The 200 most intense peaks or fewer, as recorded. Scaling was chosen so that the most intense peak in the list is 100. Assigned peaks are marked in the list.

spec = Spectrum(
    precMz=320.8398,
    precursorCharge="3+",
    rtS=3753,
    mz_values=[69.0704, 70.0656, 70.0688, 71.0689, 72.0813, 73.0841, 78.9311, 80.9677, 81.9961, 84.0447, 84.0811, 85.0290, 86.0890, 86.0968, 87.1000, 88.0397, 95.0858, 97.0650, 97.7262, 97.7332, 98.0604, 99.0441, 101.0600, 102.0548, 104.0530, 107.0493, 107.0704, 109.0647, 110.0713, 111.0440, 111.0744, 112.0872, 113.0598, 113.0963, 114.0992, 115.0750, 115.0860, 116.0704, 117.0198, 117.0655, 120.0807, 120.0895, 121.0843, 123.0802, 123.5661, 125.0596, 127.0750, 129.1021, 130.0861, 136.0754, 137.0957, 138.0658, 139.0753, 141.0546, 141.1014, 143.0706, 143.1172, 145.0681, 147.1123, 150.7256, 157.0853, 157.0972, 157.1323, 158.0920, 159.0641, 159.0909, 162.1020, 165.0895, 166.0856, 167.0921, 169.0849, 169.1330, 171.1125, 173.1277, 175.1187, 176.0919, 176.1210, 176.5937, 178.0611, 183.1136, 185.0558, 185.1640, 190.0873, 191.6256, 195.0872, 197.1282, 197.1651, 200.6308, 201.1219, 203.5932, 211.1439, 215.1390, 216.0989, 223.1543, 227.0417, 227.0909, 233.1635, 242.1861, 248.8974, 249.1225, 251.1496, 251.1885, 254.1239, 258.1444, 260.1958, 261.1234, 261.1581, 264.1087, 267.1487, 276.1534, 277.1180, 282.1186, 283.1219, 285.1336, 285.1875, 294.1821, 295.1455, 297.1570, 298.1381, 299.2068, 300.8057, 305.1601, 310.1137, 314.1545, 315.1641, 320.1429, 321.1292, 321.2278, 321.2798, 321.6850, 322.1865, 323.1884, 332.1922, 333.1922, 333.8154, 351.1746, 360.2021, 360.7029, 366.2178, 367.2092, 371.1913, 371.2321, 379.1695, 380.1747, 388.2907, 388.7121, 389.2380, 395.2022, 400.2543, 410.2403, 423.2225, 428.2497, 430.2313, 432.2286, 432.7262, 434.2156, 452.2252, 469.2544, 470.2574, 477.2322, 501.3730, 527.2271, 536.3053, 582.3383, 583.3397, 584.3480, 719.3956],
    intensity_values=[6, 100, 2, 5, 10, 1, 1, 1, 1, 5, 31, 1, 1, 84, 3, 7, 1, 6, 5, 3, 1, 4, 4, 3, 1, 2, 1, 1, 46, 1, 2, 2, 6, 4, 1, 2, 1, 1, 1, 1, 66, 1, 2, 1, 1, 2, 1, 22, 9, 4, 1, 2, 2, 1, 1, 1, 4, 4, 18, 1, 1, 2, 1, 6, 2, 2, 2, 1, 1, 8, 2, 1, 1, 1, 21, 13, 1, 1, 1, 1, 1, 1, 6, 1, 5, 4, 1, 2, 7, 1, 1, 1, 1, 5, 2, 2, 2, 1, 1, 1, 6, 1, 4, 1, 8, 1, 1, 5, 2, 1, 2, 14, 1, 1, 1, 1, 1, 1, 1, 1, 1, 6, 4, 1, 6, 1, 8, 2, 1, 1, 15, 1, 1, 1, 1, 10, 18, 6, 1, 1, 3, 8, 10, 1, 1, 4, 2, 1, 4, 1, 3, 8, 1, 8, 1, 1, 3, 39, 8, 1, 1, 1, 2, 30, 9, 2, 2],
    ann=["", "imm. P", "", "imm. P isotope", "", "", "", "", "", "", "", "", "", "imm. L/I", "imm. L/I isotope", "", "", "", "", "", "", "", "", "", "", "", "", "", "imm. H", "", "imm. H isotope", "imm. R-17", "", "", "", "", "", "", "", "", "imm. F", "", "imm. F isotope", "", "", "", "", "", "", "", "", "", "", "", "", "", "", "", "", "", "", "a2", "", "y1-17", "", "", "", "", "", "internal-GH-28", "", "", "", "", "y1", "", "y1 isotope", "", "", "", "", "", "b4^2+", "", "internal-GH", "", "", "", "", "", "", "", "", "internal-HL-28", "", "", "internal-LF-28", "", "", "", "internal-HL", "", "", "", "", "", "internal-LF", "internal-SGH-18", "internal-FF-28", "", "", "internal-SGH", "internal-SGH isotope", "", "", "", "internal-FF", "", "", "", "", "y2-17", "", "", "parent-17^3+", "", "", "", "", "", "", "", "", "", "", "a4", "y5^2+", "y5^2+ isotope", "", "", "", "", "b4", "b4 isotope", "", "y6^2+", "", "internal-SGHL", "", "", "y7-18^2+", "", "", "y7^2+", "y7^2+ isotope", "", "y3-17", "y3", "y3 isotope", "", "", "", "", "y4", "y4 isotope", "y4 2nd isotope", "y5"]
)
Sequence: PSGHLFFR
Posterior probability: 99%
Mass error: -0.2 ppm | Intensity explained: 62% | Protein match: BRO1 domain-containing protein BROX (Brox, Q8K2Q7) | Observed mass: 959.498 Da | Order taken from the database: none

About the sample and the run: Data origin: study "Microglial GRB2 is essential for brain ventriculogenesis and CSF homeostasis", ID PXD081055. This sample is of Mus musculus origin. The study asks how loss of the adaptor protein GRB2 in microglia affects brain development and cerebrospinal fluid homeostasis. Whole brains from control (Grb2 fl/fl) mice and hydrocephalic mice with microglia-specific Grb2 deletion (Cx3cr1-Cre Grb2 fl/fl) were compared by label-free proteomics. Proteolysis was carried out with trypsin. Acquired on Q Exactive Plus with HCD.